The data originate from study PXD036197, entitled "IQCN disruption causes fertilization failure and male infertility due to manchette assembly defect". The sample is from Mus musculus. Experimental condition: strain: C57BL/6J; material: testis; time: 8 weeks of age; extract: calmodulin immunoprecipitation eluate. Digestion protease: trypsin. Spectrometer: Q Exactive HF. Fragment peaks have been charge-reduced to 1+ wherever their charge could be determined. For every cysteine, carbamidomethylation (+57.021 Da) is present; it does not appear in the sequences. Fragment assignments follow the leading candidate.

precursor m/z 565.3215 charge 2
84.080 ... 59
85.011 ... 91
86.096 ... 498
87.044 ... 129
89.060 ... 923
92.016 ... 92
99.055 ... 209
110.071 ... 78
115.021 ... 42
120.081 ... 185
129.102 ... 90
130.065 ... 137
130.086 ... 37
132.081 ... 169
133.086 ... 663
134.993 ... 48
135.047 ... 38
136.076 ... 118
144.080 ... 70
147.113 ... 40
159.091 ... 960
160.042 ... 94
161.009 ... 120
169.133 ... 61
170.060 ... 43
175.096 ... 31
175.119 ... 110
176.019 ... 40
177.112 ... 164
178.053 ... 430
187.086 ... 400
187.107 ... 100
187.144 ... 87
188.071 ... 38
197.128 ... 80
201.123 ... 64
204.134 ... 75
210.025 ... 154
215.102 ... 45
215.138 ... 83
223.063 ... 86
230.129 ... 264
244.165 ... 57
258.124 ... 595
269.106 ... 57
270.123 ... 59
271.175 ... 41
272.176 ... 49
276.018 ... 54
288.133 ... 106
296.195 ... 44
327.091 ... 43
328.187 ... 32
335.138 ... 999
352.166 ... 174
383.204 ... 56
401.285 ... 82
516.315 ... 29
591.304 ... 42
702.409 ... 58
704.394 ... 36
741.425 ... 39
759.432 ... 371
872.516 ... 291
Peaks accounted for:
  175.119 y_1
  401.285 y_3
  516.315 y_4
  702.409 y_6
  759.432 y_7
  872.516 y_8
  258.124 b_2
  271.175 y_2-NH3
  741.425 y_7-H2O
  230.129 a_2
  328.187 internal VDI
  86.096 imm L/I
  159.091 imm W
Putative peptide: AWIGSVDILR
Match confidence: firm, 99%
Share of listed intensity explained: 32%
Cleavages seen: 6 of 9
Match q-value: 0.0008
Neutral mass: 1128.628 Da
Order taken from the database: A1-W2, S5-V6